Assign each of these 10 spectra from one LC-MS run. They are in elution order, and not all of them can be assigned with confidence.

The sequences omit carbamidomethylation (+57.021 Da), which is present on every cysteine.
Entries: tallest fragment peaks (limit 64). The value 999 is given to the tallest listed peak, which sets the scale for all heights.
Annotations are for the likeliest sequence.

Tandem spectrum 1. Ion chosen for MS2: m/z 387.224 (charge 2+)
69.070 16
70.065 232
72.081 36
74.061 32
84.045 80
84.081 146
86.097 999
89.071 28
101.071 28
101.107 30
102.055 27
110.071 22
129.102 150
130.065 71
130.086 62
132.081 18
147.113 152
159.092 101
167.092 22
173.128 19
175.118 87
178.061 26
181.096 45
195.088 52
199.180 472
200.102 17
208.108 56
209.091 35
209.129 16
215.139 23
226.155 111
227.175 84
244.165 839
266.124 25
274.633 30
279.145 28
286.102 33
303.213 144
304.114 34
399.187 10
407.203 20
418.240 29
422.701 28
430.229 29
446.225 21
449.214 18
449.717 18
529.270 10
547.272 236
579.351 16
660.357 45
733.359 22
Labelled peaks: 86.097 -> imm(L/I); 244.165 -> y_2; 199.180 -> a_2; 547.272 -> y_5; 70.065 -> imm(P); 147.113 -> y_1; 129.102 -> y_1-H2O; 84.081 -> imm(K-NH3); 226.155 -> y_2-H2O; 227.175 -> b_2; 130.086 -> y_1-NH3; 660.357 -> y_6; 304.114 -> int TSD; 286.102 -> int TSD-H2O; 74.061 -> imm(T); 101.107 -> imm(K); 215.139 -> int IT; 446.225 -> y_4
Top candidate: LITSDPK [very high, 99%]
Molecular formula: C34H60N8O12; Monoisotopic mass: 772.4331 Da; Matched intensity: 75%

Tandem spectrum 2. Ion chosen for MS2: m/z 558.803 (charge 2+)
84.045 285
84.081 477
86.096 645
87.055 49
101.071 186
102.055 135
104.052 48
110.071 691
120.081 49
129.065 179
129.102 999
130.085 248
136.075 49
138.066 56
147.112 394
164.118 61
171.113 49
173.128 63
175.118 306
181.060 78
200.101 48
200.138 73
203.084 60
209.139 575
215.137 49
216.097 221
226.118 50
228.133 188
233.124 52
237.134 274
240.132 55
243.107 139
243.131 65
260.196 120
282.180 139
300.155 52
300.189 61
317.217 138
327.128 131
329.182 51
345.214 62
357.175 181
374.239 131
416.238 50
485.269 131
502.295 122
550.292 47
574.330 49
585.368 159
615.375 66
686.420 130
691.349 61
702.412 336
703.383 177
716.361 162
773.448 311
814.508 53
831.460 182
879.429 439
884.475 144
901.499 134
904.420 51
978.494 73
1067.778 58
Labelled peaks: 129.102 -> y_1-H2O; 86.096 -> imm(L/I); 84.081 -> imm(K-NH3); 147.112 -> y_1; 702.412 -> y_6; 773.448 -> y_7; 84.045 -> imm(Q-NH3); 130.085 -> y_1-NH3; 216.097 -> b_2; 101.071 -> imm(Q); 884.475 -> y_8-NH3; 901.499 -> y_8; 327.128 -> b_3-NH3; 374.239 -> y_3; 485.269 -> y_4-NH3; 502.295 -> y_4; 260.196 -> y_2; 615.375 -> y_5; 329.182 -> int SIQ; 87.055 -> imm(N); 550.292 -> parent-NH3++
Top candidate: TNQASIQNIK [very high, 99%]
Molecular formula: C46H81N15O17; Monoisotopic mass: 1115.5935 Da; Matched intensity: 48%

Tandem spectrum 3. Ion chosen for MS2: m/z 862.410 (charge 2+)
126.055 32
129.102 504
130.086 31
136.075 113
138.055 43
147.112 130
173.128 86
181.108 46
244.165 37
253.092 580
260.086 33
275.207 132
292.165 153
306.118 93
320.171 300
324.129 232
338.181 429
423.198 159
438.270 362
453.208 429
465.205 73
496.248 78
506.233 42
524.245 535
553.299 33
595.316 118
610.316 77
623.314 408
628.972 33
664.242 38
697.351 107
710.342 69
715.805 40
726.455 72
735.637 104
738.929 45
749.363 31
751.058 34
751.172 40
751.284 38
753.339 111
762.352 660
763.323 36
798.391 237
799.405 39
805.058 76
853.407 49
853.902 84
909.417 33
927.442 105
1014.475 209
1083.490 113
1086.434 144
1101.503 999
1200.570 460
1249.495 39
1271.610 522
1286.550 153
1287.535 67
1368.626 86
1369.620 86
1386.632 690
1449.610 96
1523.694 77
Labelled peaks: 1101.503 -> b_9; 1386.632 -> b_12; 1271.610 -> b_11; 453.208 -> y_3; 338.181 -> y_2; 623.314 -> y_5; 320.171 -> y_2-H2O; 1014.475 -> b_8; 136.075 -> imm(Y); 1083.490 -> b_9-H2O; 1369.620 -> b_12-NH3; 1368.626 -> b_12-H2O; 853.902 -> parent-NH3++; 710.342 -> y_6; 853.407 -> parent-H2O++
Top candidate: (pyro)-QIWETMKNSLGDYR [very low, 30%]

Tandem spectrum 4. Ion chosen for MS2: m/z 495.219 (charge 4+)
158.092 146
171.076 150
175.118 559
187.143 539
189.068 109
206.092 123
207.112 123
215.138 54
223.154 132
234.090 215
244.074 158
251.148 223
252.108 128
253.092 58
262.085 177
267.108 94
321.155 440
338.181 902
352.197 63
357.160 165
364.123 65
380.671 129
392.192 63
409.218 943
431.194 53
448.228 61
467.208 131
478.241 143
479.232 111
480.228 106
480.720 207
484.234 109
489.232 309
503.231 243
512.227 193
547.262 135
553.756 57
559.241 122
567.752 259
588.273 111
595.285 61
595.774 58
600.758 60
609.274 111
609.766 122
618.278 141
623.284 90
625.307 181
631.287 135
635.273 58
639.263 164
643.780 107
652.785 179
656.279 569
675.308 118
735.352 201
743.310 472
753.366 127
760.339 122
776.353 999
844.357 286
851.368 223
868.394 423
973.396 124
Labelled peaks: 409.218 -> y_3; 338.181 -> y_2; 656.279 -> y_5; 175.118 -> y_1; 187.143 -> int TI-CO; 743.310 -> y_6; 321.155 -> y_2-NH3; 868.394 -> b_7; 844.357 -> y_7; 567.752 -> b_9++; 503.231 -> b_8++; 251.148 -> int IH; 851.368 -> b_7-NH3; 234.090 -> a_2; 735.352 -> b_6-H2O; 512.227 -> b_4; 625.307 -> b_5; 652.785 -> b_11-H2O++; 262.085 -> b_2; 357.160 -> b_3-H2O; 244.074 -> b_2-H2O; 158.092 -> y_1-NH3; 478.241 -> y_4-H2O; 618.278 -> b_10++; 223.154 -> int IH-CO; 753.366 -> b_6; 973.396 -> y_8; 609.766 -> b_10-NH3++; 559.241 -> b_9-NH3++; 609.274 -> b_10-H2O++; 484.234 -> a_4; 267.108 -> int HE; 392.192 -> y_3-NH3; 352.197 -> int TIH; 253.092 -> int DH; 215.138 -> int TI
Top candidate: CTIHLQDHETSCSAYR [very high, 99%]
Molecular formula: C80H124N26O29S2; Monoisotopic mass: 1976.8469 Da; Matched intensity: 69%

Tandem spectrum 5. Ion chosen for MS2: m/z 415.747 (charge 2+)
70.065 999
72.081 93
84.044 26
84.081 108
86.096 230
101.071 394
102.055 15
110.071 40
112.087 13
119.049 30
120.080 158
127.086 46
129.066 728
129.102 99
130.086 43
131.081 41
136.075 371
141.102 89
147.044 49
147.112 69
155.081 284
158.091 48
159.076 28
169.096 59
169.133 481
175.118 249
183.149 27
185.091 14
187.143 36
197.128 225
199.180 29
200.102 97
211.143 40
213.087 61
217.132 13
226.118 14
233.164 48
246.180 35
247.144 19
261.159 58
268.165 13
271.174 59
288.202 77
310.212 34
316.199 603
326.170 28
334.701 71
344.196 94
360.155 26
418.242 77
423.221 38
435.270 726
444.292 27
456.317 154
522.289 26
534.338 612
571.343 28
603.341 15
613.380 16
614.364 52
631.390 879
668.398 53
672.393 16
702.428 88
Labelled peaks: 70.065 -> imm(P); 631.390 -> y_5; 129.066 -> b_2; 435.270 -> y_3; 534.338 -> y_4; 316.199 -> y_5++; 169.133 -> int PV-CO; 101.071 -> a_2; 175.118 -> y_1; 86.096 -> imm(L/I); 197.128 -> int PV; 120.080 -> imm(F); 200.102 -> b_3; 344.196 -> int PVF; 72.081 -> imm(V); 141.102 -> int AP-CO; 702.428 -> y_6; 418.242 -> y_3-NH3; 288.202 -> y_2; 169.096 -> int AP; 271.174 -> y_2-NH3; 261.159 -> int FL; 614.364 -> y_5-NH3; 233.164 -> int FL-CO; 158.091 -> y_1-NH3; 247.144 -> int VF; 268.165 -> int APV; 112.087 -> imm(R-NH3)
Top candidate: GAAPVFLR [very high, 99%]
Molecular formula: C39H63N11O9; Monoisotopic mass: 829.4810 Da; Matched intensity: 78%

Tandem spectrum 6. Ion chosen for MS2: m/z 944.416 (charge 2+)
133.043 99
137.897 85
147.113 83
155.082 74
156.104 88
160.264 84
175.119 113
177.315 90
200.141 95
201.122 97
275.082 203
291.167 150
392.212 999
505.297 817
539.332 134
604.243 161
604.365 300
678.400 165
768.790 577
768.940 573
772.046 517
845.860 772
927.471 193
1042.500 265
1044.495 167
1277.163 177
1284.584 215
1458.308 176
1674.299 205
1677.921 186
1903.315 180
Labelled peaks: 392.212 -> y_4; 505.297 -> y_5; 604.365 -> y_6; 1042.500 -> y_9; 1284.584 -> y_11; 927.471 -> y_8; 604.243 -> b_5; 291.167 -> y_3; 133.043 -> imm(C(cam)); 147.113 -> y_1
Top candidate: SECNLNQDCYVITGSK [very high, 99%]
Molecular formula: C76H122N22O30S2; Monoisotopic mass: 1886.8139 Da; Matched intensity: 41%

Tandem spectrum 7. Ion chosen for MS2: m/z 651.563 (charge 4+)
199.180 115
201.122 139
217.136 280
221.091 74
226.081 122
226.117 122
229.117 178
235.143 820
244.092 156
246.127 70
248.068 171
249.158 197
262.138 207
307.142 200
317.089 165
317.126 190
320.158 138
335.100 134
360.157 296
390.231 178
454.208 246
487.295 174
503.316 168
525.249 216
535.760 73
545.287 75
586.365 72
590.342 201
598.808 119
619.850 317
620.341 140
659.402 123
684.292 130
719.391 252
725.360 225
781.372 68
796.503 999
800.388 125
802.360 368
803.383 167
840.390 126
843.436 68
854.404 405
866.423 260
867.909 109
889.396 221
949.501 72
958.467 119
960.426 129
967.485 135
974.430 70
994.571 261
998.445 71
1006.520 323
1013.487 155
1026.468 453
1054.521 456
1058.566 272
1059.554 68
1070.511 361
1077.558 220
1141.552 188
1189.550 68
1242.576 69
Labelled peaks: 235.143 -> a_2; 1070.511 -> y_9; 1006.520 -> y_9-CH4SO; 866.423 -> y_7; 719.391 -> y_6; 262.138 -> y_2; 590.342 -> y_5; 317.126 -> int GVC; 1141.552 -> y_10; 390.231 -> y_3; 503.316 -> y_4; 1013.487 -> y_8; 320.158 -> b_3; 535.760 -> y_9++; 998.445 -> b_18-H2O++; 1242.576 -> b_11-H2O; 781.372 -> b_21+++
Top candidate: VYGVCLIHCTGTTAGFM(ox)ESLKDK [high, 90%]
Molecular formula: C112H179N29O36S3; Monoisotopic mass: 2602.2230 Da; Matched intensity: 29%
Another precursor seems to contribute: SCSIESLAFCK (2+, m/z 651.30): 248.068 -> b_2; 307.142 -> y_2; 335.100 -> b_3; 454.208 -> y_3; 525.249 -> y_4; 725.360 -> y_6; 854.404 -> y_7; 967.485 -> y_8; 1054.521 -> y_9

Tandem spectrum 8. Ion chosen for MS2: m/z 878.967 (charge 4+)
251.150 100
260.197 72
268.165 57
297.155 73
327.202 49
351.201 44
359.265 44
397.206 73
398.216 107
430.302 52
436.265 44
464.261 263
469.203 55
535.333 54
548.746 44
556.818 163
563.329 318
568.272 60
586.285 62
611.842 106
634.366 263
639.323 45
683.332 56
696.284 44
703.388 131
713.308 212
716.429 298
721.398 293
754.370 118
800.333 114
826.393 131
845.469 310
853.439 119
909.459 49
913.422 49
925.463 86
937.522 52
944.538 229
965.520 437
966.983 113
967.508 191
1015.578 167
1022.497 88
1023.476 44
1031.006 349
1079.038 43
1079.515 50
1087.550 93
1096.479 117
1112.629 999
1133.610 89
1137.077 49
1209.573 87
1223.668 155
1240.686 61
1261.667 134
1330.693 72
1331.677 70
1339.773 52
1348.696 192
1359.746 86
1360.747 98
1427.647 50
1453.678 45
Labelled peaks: 1112.629 -> y_11; 965.520 -> b_9; 1031.006 -> b_19++; 563.329 -> b_5; 845.469 -> y_8; 716.429 -> y_7; 721.398 -> b_7; 464.261 -> b_4; 634.366 -> b_6; 944.538 -> y_9; 713.308 -> int PKDENE; 1348.696 -> b_13; 1015.578 -> y_10; 556.818 -> y_11++; 1223.668 -> y_12-NH3; 1261.667 -> b_12; 703.388 -> b_7-H2O; 611.842 -> y_12-H2O++; 251.150 -> int IH; 1087.550 -> b_20++; 1133.610 -> b_11; 1022.497 -> b_19-NH3++; 297.155 -> int PAQ; 397.206 -> int PAVE; 1330.693 -> b_13-H2O; 260.197 -> y_2; 1331.677 -> b_13-NH3; 1240.686 -> y_12; 268.165 -> int PAV; 535.333 -> a_5; 430.302 -> y_4; 937.522 -> a_9; 1137.077 -> b_21++; 327.202 -> b_3; 909.459 -> b_17++; 359.265 -> y_3; 436.265 -> a_4; 1079.038 -> b_20-NH3++
Top candidate: NVIHVASPFPAQSPKDENEIVQPAVEGTQAVLK [very high, 99%]
Molecular formula: C156H250N42O50; Monoisotopic mass: 3511.8311 Da; Matched intensity: 75%

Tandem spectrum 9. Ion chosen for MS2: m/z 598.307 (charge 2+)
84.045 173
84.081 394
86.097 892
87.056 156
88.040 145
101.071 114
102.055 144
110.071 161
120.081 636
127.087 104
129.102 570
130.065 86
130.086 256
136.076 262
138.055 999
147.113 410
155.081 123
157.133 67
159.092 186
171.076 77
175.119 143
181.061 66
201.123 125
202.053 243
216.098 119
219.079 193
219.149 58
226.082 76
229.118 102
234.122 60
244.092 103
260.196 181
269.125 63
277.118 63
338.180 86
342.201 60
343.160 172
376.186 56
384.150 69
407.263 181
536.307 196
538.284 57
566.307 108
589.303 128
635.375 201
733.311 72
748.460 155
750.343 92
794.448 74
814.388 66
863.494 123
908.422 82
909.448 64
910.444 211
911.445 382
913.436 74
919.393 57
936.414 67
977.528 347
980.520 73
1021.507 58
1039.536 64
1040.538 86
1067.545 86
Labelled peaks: 86.097 -> imm(L/I); 120.081 -> imm(F); 129.102 -> y_1-H2O; 147.113 -> y_1; 84.081 -> imm(K-NH3); 977.528 -> y_8; 130.086 -> y_1-NH3; 635.375 -> y_5; 536.307 -> y_4; 219.079 -> b_2; 260.196 -> y_2; 407.263 -> y_3; 84.045 -> imm(E-H2O); 343.160 -> int NDL; 87.056 -> imm(N); 748.460 -> y_6; 88.040 -> imm(D); 102.055 -> imm(E); 589.303 -> parent-H2O++; 863.494 -> y_7; 155.081 -> b_2-CH4SO; 566.307 -> parent-CH4SO++; 908.422 -> a_8; 384.150 -> b_4-CH4SO; 936.414 -> b_8; 269.125 -> b_3-CH4SO; 342.201 -> int LVE; 919.393 -> b_8-NH3; 376.186 -> int VEF
Top candidate: AM(ox)NDLVEFLK [very high, 99%]
Molecular formula: C53H86N12O17S; Monoisotopic mass: 1194.5955 Da; Matched intensity: 57%

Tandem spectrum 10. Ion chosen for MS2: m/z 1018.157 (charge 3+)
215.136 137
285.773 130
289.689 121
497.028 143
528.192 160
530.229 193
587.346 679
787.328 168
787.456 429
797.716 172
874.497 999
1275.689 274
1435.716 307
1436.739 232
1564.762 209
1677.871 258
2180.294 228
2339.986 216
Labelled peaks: 874.497 -> y_8; 587.346 -> y_5; 1435.716 -> y_13; 1275.689 -> y_12; 1564.762 -> y_14
Top candidate: TNPSEQNFQSEILECSNSLSTVGELIR [high, 90%]
Molecular formula: C127H206N36O49S; Monoisotopic mass: 3051.4455 Da; Matched intensity: 49%

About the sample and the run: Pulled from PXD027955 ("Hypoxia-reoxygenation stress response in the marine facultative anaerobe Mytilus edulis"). Material from Mytilus edulis was analysed. Sample details: material: digestive gland mitochondria; extract: phosphoprotein enrichment; treatment: normoxic control. The proteins underwent trypsin digestion. Analysis was carried out on Q Exactive.